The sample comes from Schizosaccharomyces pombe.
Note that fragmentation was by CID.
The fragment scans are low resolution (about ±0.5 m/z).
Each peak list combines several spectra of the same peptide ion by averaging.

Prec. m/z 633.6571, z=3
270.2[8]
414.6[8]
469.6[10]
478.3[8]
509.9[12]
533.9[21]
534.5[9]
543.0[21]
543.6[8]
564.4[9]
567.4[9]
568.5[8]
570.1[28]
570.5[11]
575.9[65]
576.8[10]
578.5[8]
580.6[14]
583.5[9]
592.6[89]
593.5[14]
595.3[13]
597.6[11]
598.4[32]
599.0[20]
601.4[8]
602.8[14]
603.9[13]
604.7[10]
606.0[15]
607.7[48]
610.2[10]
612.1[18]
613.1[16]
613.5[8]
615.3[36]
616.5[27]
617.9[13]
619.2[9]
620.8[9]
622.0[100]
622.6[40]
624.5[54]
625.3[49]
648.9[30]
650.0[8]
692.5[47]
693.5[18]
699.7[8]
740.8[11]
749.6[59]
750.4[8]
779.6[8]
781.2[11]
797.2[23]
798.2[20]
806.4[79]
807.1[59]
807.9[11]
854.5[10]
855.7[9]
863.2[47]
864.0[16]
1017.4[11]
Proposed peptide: SSLNNSIVEQHSEVSLR 99%
Modified residues: none; Elemental formula: C78H131N25O30; Monoisotopic mass: 1897.9494 Da; Matched intensity: 31%; Protein: Phosphatidylinositol 4-kinase pik1 (pik1, Q10366); Protein's organism: Schizosaccharomyces pombe; Residues the ladder does not order: L3-N4, S6-I7, H11-R17
Peak labels:
- 592.6: y10²⁺
- 806.4: y14²⁺ or b15²⁺
- 575.9: y15³⁺
- 749.6: y13²⁺
- 863.2: y15²⁺ or b16²⁺
- 692.5: y12²⁺
- 648.9: y11²⁺ or b12²⁺
- 543.0: y9²⁺
- 478.3: y8²⁺
- 414.6: y7²⁺